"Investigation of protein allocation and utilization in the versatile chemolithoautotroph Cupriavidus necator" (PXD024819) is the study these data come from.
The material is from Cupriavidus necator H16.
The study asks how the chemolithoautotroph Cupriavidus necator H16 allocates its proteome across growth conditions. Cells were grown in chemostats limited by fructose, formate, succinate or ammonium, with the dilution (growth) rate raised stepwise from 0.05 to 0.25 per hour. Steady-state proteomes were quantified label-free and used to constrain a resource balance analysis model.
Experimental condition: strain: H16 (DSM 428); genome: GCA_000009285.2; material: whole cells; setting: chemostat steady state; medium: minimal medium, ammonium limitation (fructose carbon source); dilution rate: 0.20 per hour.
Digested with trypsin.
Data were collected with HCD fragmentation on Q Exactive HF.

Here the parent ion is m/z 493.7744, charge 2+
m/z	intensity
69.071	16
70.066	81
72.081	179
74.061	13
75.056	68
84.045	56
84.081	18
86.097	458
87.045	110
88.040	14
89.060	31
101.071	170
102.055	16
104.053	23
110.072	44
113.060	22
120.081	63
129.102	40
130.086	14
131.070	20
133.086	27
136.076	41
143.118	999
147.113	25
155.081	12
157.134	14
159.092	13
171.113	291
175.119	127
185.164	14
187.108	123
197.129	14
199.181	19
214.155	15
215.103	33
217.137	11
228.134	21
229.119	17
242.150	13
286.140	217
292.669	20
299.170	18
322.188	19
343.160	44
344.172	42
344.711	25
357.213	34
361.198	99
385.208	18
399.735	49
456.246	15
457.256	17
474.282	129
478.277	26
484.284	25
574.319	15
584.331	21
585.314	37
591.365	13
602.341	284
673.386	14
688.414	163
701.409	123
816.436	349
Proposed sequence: GIDVQIWR
P(correct): 99%
Close rivals: n/a
Chemical formula: C45H71N13O12
Precursor mass error: -0.3 ppm
Intensity explained: 78%
Bond coverage: 6 of 7
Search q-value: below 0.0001
Source protein: Response regulator (H16_A0586, Q0KE37)
Position in protein: 201-208
Organism: Cupriavidus necator
Measured neutral mass: 985.534 Da
Order not shown by the fragments: G1-I2
Fragment annotation: 143.118: a2 | 86.097: imm L/I | 816.436: y6 | 171.113: b2 | 602.341: y4 | 286.140: b3 | 72.081: imm V | 101.071: imm Q | 474.282: y3 | 175.119: y1 | 187.108: int. DV-CO | 701.409: y5 | 361.198: y2 | 84.045: imm Q-NH3 | 343.160: int. DVQ | 344.172: y2-NH3 | 585.314: y4-NH3 | 357.213: a4 | 215.103: int. DV | 584.331: y4-H2O | 228.134: int. VQ | 385.208: b4 | 457.256: y3-NH3 | 229.119: int. ID | 214.155: int. QI-CO | 456.246: int. IDVQ | 88.040: imm D | 242.150: int. QI | 159.092: imm W